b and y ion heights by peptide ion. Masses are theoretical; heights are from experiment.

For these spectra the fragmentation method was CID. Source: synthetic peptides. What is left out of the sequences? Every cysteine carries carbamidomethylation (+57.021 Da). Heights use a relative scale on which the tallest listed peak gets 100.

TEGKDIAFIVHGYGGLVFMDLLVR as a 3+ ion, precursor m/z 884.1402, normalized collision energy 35
m_z: 788.919 | I: 100.0 | ion: y14++
m_z: 992.560 | I: 91.4 | ion: y8
m_z: 862.430 | I: 88.9 | ion: b8
m_z: 1210.662 | I: 88.9 | ion: y22++
m_z: 1219.687 | I: 86.4 | ion: y11
m_z: 893.491 | I: 84.0 | ion: y7
m_z: 838.453 | I: 74.1 | ion: y15++
m_z: 1439.771 | I: 72.8 | ion: y13
m_z: 1074.583 | I: 70.3 | ion: b10
m_z: 1211.642 | I: 66.7 | ion: b11
m_z: 1118.103 | I: 62.9 | ion: y20++
m_z: 746.423 | I: 61.7 | ion: y6
m_z: 968.529 | I: 56.8 | ion: y17++
m_z: 1076.033 | I: 56.8 | ion: b20++
m_z: 500.355 | I: 55.5 | ion: y4
m_z: 829.930 | I: 51.8 | ion: b16++
m_z: 1004.048 | I: 49.4 | ion: y18++
m_z: 1162.665 | I: 48.1 | ion: y10
m_z: 716.367 | I: 44.5 | ion: b13++
m_z: 715.362 | I: 43.2 | ion: b7
m_z: 975.515 | I: 43.2 | ion: b9
m_z: 773.388 | I: 42.0 | ion: b15++
m_z: 1018.519 | I: 42.0 | ion: b19++
m_z: 1105.644 | I: 42.0 | ion: y9
m_z: 1238.651 | I: 38.3 | ion: b23++
m_z: 606.325 | I: 37.0 | ion: b11++
m_z: 952.999 | I: 37.0 | ion: b18++
m_z: 1060.590 | I: 35.8 | ion: y19++
m_z: 644.325 | I: 34.6 | ion: b6
m_z: 634.835 | I: 33.3 | ion: b12++
m_z: 1382.750 | I: 32.1 | ion: y12
m_z: 744.878 | I: 28.4 | ion: b14++
m_z: 1189.117 | I: 27.2 | ion: b22++
m_z: 615.382 | I: 23.4 | ion: y5
m_z: 720.389 | I: 23.4 | ion: y13++
m_z: 531.241 | I: 22.2 | ion: b5
m_z: 1132.575 | I: 22.2 | ion: b21++
m_z: 1182.151 | I: 18.5 | ion: y21++
m_z: 691.879 | I: 17.3 | ion: y12++
m_z: 553.326 | I: 12.3 | ion: y9++
m_z: 610.347 | I: 12.3 | ion: y11++
m_z: 1576.830 | I: 12.3 | ion: y14
m_z: 358.185 | I: 11.1 | ion: b7++
m_z: 488.261 | I: 11.1 | ion: b9++
m_z: 1268.663 | I: 9.9 | ion: b12
m_z: 373.715 | I: 8.6 | ion: y6++
m_z: 447.249 | I: 8.6 | ion: y7++
m_z: 496.784 | I: 8.6 | ion: y8++
m_z: 537.795 | I: 8.6 | ion: b10++
m_z: 387.271 | I: 7.4 | ion: y3
m_z: 431.719 | I: 7.4 | ion: b8++
m_z: 416.214 | I: 6.2 | ion: b4
m_z: 1488.748 | I: 6.2 | ion: b14
m_z: 274.187 | I: 3.7 | ion: y2
m_z: 1431.727 | I: 3.7 | ion: b13
m_z: 1675.899 | I: 3.7 | ion: y15
m_z: 288.119 | I: 2.5 | ion: b3
m_z: 322.666 | I: 2.5 | ion: b6++
m_z: 1757.922 | I: 2.5 | ion: b17
m_z: 1658.854 | I: 1.2 | ion: b16

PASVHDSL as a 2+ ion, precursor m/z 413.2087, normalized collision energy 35
m_z: 347.661 | I: 100.0 | ion: b7++
m_z: 657.320 | I: 52.0 | ion: y6
m_z: 304.145 | I: 40.0 | ion: b6++
m_z: 607.283 | I: 22.0 | ion: b6
m_z: 728.357 | I: 20.0 | ion: y7
m_z: 492.257 | I: 18.0 | ion: b5
m_z: 169.097 | I: 17.0 | ion: b2
m_z: 219.134 | I: 17.0 | ion: y2
m_z: 471.220 | I: 11.0 | ion: y4
m_z: 334.161 | I: 7.0 | ion: y3
m_z: 246.632 | I: 6.0 | ion: b5++
m_z: 694.315 | I: 6.0 | ion: b7
m_z: 132.102 | I: 5.0 | ion: y1
m_z: 256.129 | I: 4.0 | ion: b3
m_z: 355.198 | I: 3.0 | ion: b4
m_z: 570.288 | I: 3.0 | ion: y5
m_z: 329.164 | I: 1.0 | ion: y6++
m_z: 364.682 | I: 1.0 | ion: y7++

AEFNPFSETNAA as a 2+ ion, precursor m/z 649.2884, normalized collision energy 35
m_z: 836.378 | I: 100.0 | ion: y8
m_z: 462.198 | I: 69.3 | ion: b4
m_z: 592.257 | I: 64.1 | ion: y6
m_z: 706.320 | I: 64.1 | ion: b6
m_z: 505.225 | I: 41.0 | ion: y5
m_z: 793.352 | I: 41.0 | ion: b7
m_z: 922.394 | I: 25.6 | ion: b8
m_z: 1023.442 | I: 20.5 | ion: b9
m_z: 376.183 | I: 18.0 | ion: y4
m_z: 559.251 | I: 18.0 | ion: b5
m_z: 950.421 | I: 15.4 | ion: y9
m_z: 1137.485 | I: 15.4 | ion: b10
m_z: 348.155 | I: 12.8 | ion: b3
m_z: 739.326 | I: 7.7 | ion: y7
m_z: 201.087 | I: 5.1 | ion: b2
m_z: 275.135 | I: 5.1 | ion: y3
m_z: 1208.522 | I: 5.1 | ion: b11

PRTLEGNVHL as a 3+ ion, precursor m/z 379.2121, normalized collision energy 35
m_z: 299.171 | I: 100.0 | ion: b5++
m_z: 539.294 | I: 93.7 | ion: y5
m_z: 502.767 | I: 31.7 | ion: b9++
m_z: 468.293 | I: 27.0 | ion: b4
m_z: 234.650 | I: 25.4 | ion: b4++
m_z: 368.229 | I: 19.0 | ion: y3
m_z: 327.682 | I: 17.5 | ion: b6++
m_z: 597.336 | I: 17.5 | ion: b5
m_z: 668.336 | I: 17.5 | ion: y6
m_z: 269.161 | I: 15.9 | ion: y2
m_z: 355.209 | I: 14.3 | ion: b3
m_z: 270.150 | I: 12.7 | ion: y5++
m_z: 519.788 | I: 12.7 | ion: y9++
m_z: 482.272 | I: 11.1 | ion: y4
m_z: 254.161 | I: 9.5 | ion: b2
m_z: 132.102 | I: 7.9 | ion: y1
m_z: 434.238 | I: 7.9 | ion: b8++
m_z: 334.672 | I: 4.8 | ion: y6++
m_z: 768.400 | I: 4.8 | ion: b7
m_z: 241.640 | I: 3.2 | ion: y4++
m_z: 178.108 | I: 1.6 | ion: b3++
m_z: 384.704 | I: 1.6 | ion: b7++
m_z: 867.468 | I: 1.6 | ion: b8

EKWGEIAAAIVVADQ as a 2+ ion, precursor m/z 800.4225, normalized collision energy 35
m_z: 1069.568 | I: 100.0 | ion: b10
m_z: 531.277 | I: 75.0 | ion: y5
m_z: 1168.636 | I: 68.0 | ion: b11
m_z: 1267.704 | I: 62.0 | ion: b12
m_z: 727.388 | I: 46.0 | ion: b14++
m_z: 644.361 | I: 45.0 | ion: y6
m_z: 956.484 | I: 43.0 | ion: b9
m_z: 432.209 | I: 42.0 | ion: y4
m_z: 715.398 | I: 37.0 | ion: y7
m_z: 1338.742 | I: 34.0 | ion: b13
m_z: 333.140 | I: 31.0 | ion: y3
m_z: 885.446 | I: 30.0 | ion: b8
m_z: 669.874 | I: 28.0 | ion: b13++
m_z: 1453.769 | I: 28.0 | ion: b14
m_z: 857.473 | I: 26.0 | ion: y9
m_z: 743.372 | I: 25.0 | ion: b6
m_z: 786.436 | I: 23.0 | ion: y8
m_z: 262.103 | I: 22.0 | ion: y2
m_z: 1342.700 | I: 16.0 | ion: y13
m_z: 584.822 | I: 11.0 | ion: b11++
m_z: 814.409 | I: 11.0 | ion: b7
m_z: 735.901 | I: 10.0 | ion: y14++
m_z: 970.557 | I: 10.0 | ion: y10
m_z: 630.288 | I: 9.0 | ion: b5
m_z: 634.356 | I: 7.0 | ion: b12++
m_z: 444.224 | I: 4.0 | ion: b3
m_z: 501.246 | I: 3.0 | ion: b4
m_z: 1099.599 | I: 2.0 | ion: y11
m_z: 1156.621 | I: 2.0 | ion: y12
m_z: 258.145 | I: 1.0 | ion: b2
m_z: 478.745 | I: 1.0 | ion: b9++
m_z: 535.287 | I: 1.0 | ion: b10++

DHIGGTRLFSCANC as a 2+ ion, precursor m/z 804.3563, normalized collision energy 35
m_z: 715.336 | I: 100.0 | ion: b13++
m_z: 1242.535 | I: 68.0 | ion: y11
m_z: 997.521 | I: 67.0 | ion: b9
m_z: 746.843 | I: 34.0 | ion: y13++
m_z: 1355.620 | I: 32.0 | ion: y12
m_z: 658.314 | I: 30.0 | ion: b12++
m_z: 1315.621 | I: 29.0 | ion: b12
m_z: 737.369 | I: 23.0 | ion: b7
m_z: 611.191 | I: 22.0 | ion: y5
m_z: 366.177 | I: 20.0 | ion: b3
m_z: 850.453 | I: 20.0 | ion: b8
m_z: 253.093 | I: 19.0 | ion: b2
m_z: 1084.553 | I: 17.0 | ion: b10
m_z: 758.260 | I: 16.0 | ion: y6
m_z: 1185.514 | I: 14.0 | ion: y10
m_z: 1244.584 | I: 12.0 | ion: b11
m_z: 622.796 | I: 9.0 | ion: b11++
m_z: 1429.664 | I: 9.0 | ion: b13
m_z: 293.091 | I: 8.0 | ion: y2
m_z: 524.159 | I: 8.0 | ion: y4
m_z: 1027.445 | I: 8.0 | ion: y8
m_z: 871.344 | I: 7.0 | ion: y7
m_z: 1128.492 | I: 7.0 | ion: y9
m_z: 364.129 | I: 5.0 | ion: y3
m_z: 423.199 | I: 5.0 | ion: b4
m_z: 678.313 | I: 5.0 | ion: y12++
m_z: 581.268 | I: 4.0 | ion: b6
m_z: 480.220 | I: 3.0 | ion: b5
m_z: 593.261 | I: 3.0 | ion: y10++
m_z: 499.264 | I: 2.0 | ion: b9++
m_z: 621.771 | I: 2.0 | ion: y11++
m_z: 542.780 | I: 1.0 | ion: b10++
m_z: 564.750 | I: 1.0 | ion: y9++

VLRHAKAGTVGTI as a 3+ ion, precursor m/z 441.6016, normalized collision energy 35
m_z: 596.352 | I: 100.0 | ion: b12++
m_z: 545.828 | I: 36.0 | ion: b11++
m_z: 517.317 | I: 32.0 | ion: b10++
m_z: 389.239 | I: 18.0 | ion: y4
m_z: 353.230 | I: 9.0 | ion: b6++
m_z: 547.309 | I: 8.0 | ion: y6
m_z: 467.783 | I: 7.0 | ion: b9++
m_z: 132.102 | I: 5.0 | ion: y1
m_z: 233.150 | I: 4.0 | ion: y2
m_z: 577.357 | I: 4.0 | ion: b5
m_z: 506.320 | I: 3.0 | ion: b4
m_z: 290.171 | I: 2.0 | ion: y3
m_z: 369.261 | I: 2.0 | ion: b3
m_z: 253.664 | I: 1.0 | ion: b4++
m_z: 289.182 | I: 1.0 | ion: b5++
m_z: 409.243 | I: 1.0 | ion: y9++
m_z: 417.259 | I: 1.0 | ion: b8++

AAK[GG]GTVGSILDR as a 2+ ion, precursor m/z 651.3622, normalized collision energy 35
m_z: 580.325 | I: 100.0 | ion: y10++
m_z: 917.505 | I: 95.0 | ion: y9
m_z: 642.357 | I: 93.0 | ion: b6
m_z: 385.219 | I: 59.0 | ion: b3
m_z: 660.367 | I: 56.0 | ion: y6
m_z: 759.436 | I: 24.0 | ion: y7
m_z: 899.495 | I: 19.0 | ion: b9
m_z: 860.484 | I: 18.0 | ion: y8
m_z: 403.230 | I: 15.0 | ion: y3
m_z: 603.346 | I: 12.0 | ion: y5
m_z: 615.844 | I: 12.0 | ion: y11++
m_z: 543.289 | I: 11.0 | ion: b5
m_z: 516.314 | I: 9.0 | ion: y4
m_z: 442.241 | I: 8.0 | ion: b4
m_z: 290.146 | I: 7.0 | ion: y2
m_z: 1012.579 | I: 7.0 | ion: b10
m_z: 1127.605 | I: 7.0 | ion: b11
m_z: 699.378 | I: 5.0 | ion: b7
m_z: 786.410 | I: 3.0 | ion: b8
m_z: 1159.643 | I: 2.0 | ion: y10

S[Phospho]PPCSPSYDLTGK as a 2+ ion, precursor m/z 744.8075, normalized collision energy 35
m_z: 696.356 | I: 100.0 | ion: y6
m_z: 1127.504 | I: 5.0 | ion: y10
m_z: 612.782 | I: 4.0 | ion: y11++
m_z: 880.441 | I: 3.0 | ion: y8
m_z: 661.308 | I: 2.0 | ion: y12++
m_z: 967.473 | I: 1.0 | ion: y9

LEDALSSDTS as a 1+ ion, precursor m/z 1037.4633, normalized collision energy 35
m_z: 932.421 | I: 100.0 | ion: b9
m_z: 831.373 | I: 52.0 | ion: b8
m_z: 542.282 | I: 30.0 | ion: b5
m_z: 629.314 | I: 21.0 | ion: b6
m_z: 716.346 | I: 15.0 | ion: b7
m_z: 795.337 | I: 15.0 | ion: y8
m_z: 609.273 | I: 11.0 | ion: y6
m_z: 680.310 | I: 11.0 | ion: y7
m_z: 496.189 | I: 8.0 | ion: y5
m_z: 429.198 | I: 4.0 | ion: b4
m_z: 358.161 | I: 3.0 | ion: b3
m_z: 924.379 | I: 2.0 | ion: y9

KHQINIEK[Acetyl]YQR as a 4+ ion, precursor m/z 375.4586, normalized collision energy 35
m_z: 517.293 | I: 100.0 | ion: b8++
m_z: 303.178 | I: 90.0 | ion: y2
m_z: 345.198 | I: 81.0 | ion: b8+++
m_z: 466.241 | I: 76.0 | ion: y3
m_z: 432.240 | I: 48.0 | ion: b7++
m_z: 175.119 | I: 25.0 | ion: y1
m_z: 369.205 | I: 23.0 | ion: y8+++
m_z: 367.719 | I: 22.0 | ion: b6++
m_z: 442.238 | I: 16.0 | ion: b10+++
m_z: 399.552 | I: 15.0 | ion: b9+++
m_z: 318.677 | I: 12.0 | ion: y4++
m_z: 233.624 | I: 11.0 | ion: y3++
m_z: 331.510 | I: 10.0 | ion: y7+++
m_z: 636.346 | I: 10.0 | ion: y4
m_z: 598.825 | I: 8.0 | ion: b9++
m_z: 288.496 | I: 7.0 | ion: b7+++
m_z: 439.740 | I: 6.0 | ion: y6++
m_z: 245.482 | I: 5.0 | ion: b6+++
m_z: 311.177 | I: 4.0 | ion: b5++
m_z: 496.762 | I: 4.0 | ion: y7++
m_z: 507.304 | I: 3.0 | ion: b4
m_z: 152.092 | I: 2.0 | ion: y2++
m_z: 254.156 | I: 2.0 | ion: b4++
m_z: 266.161 | I: 2.0 | ion: b2
m_z: 293.496 | I: 2.0 | ion: y6+++
m_z: 394.220 | I: 2.0 | ion: b3
m_z: 457.577 | I: 2.0 | ion: y10+++
m_z: 621.347 | I: 2.0 | ion: b5
m_z: 734.431 | I: 1.0 | ion: b6
m_z: 863.473 | I: 1.0 | ion: b7

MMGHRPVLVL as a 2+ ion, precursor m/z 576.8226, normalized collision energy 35
m_z: 511.302 | I: 100.0 | ion: y9++
m_z: 461.741 | I: 34.0 | ion: b8++
m_z: 445.782 | I: 13.0 | ion: y8++
m_z: 922.475 | I: 10.0 | ion: b8
m_z: 890.557 | I: 8.0 | ion: y8
m_z: 613.270 | I: 7.0 | ion: b5
m_z: 540.376 | I: 6.0 | ion: y5
m_z: 696.477 | I: 4.0 | ion: y6
m_z: 809.391 | I: 4.0 | ion: b7
m_z: 231.170 | I: 3.0 | ion: y2
m_z: 1021.598 | I: 3.0 | ion: y9
m_z: 405.199 | I: 2.0 | ion: b7++
m_z: 417.271 | I: 2.0 | ion: y7++
m_z: 457.169 | I: 2.0 | ion: b4
m_z: 833.536 | I: 1.0 | ion: y7

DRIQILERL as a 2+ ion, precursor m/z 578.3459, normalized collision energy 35
m_z: 520.832 | I: 100.0 | ion: y8++
m_z: 512.799 | I: 16.7 | ion: b8++
m_z: 513.278 | I: 11.9 | ion: b4
m_z: 868.489 | I: 11.9 | ion: b7
m_z: 884.556 | I: 8.3 | ion: y7
m_z: 288.203 | I: 7.1 | ion: y2
m_z: 771.472 | I: 7.1 | ion: y6
m_z: 530.330 | I: 6.0 | ion: y4
m_z: 626.362 | I: 6.0 | ion: b5
m_z: 739.446 | I: 6.0 | ion: b6
m_z: 643.414 | I: 4.8 | ion: y5
m_z: 272.135 | I: 2.4 | ion: b2
m_z: 417.246 | I: 2.4 | ion: y3